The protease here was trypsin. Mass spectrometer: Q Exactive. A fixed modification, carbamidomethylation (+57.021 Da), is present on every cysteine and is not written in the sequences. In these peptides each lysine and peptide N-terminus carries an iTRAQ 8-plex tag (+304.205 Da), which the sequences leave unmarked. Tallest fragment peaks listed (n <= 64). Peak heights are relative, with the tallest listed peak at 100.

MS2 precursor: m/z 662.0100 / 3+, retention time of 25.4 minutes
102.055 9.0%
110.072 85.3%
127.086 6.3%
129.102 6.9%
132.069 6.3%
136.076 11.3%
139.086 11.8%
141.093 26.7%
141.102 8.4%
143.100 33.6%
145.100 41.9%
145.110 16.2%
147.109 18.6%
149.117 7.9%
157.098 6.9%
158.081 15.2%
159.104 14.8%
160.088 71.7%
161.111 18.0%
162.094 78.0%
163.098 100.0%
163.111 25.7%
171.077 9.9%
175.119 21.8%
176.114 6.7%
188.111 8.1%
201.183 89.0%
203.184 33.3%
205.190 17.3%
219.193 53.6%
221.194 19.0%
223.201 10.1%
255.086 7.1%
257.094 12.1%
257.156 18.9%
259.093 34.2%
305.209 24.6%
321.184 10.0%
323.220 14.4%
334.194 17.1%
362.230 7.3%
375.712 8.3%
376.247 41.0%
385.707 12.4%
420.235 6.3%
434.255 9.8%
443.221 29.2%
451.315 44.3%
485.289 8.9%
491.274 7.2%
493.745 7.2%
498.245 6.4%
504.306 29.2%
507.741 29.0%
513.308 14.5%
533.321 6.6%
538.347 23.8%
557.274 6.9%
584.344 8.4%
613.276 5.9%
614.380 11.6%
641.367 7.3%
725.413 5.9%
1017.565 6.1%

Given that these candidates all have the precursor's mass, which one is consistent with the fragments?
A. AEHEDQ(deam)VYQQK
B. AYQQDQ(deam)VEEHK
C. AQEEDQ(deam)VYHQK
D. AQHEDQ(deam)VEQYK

Answer: D
b and y ions matched in the spectrum: 3 for A, 2 for B, 3 for C and 10 for D.

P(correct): 98%
Ions assigned: 451.315 y1; 614.380 y2; 376.247 b1; 504.306 b2; 641.367 b3; 321.184 b3++; 385.707 b4++; 443.221 b5++; 507.741 b6++; 557.274 b7++; 725.413 y3-NH3; 613.276 b8-NH3++; 102.055 imm(E); 110.072 imm(H); 136.076 imm(Y); 305.209 intact tag